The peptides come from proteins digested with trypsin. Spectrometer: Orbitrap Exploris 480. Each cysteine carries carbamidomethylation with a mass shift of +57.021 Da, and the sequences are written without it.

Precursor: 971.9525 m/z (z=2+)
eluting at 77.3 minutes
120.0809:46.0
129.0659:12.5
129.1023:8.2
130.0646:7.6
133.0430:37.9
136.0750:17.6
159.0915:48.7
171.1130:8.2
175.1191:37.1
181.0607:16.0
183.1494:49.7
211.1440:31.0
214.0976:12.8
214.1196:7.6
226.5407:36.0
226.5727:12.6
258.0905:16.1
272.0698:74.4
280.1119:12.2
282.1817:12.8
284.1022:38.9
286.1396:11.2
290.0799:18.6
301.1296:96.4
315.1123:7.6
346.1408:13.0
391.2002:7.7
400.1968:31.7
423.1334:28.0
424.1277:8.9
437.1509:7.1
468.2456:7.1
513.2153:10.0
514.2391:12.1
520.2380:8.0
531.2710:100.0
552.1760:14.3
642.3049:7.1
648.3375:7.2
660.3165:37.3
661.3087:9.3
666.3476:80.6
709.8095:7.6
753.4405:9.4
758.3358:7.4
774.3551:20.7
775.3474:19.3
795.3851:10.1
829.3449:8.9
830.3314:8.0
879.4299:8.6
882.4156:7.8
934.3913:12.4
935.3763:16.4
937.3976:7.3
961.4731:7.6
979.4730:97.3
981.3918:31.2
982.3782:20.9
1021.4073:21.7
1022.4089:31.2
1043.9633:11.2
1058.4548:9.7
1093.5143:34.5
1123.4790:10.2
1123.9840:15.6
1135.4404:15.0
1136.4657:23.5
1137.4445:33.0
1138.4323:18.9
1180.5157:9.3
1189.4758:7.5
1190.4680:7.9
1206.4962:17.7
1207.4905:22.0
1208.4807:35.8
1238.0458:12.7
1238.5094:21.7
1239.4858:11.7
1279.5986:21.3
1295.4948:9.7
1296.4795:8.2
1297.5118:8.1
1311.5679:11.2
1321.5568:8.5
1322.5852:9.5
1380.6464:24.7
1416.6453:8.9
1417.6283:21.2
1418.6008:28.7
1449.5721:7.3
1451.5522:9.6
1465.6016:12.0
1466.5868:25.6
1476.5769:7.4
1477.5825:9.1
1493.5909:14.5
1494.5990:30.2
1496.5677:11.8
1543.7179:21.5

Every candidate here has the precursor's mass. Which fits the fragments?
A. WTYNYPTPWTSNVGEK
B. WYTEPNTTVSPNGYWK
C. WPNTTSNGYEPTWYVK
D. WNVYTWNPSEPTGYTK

(D)
Number of matched b and y ions: 0 for A, 0 for B, 0 for C and 11 for D.

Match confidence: firm
Annotated peaks: 129.1023 y1-H2O, 136.0750 immonium Y, 159.0915 immonium W, 284.1022 b2-NH3, 301.1296 b2, 400.1968 b3, 468.2456 y4, 520.2380 internal PTGYT, 648.3375 y6-H2O, 666.3476 y6, 795.3851 y7, 882.4156 y8, 961.4731 y9-H2O, 979.4730 y9, 1093.5143 y10, 1279.5986 y11, 1380.6464 y12, 1543.7179 y13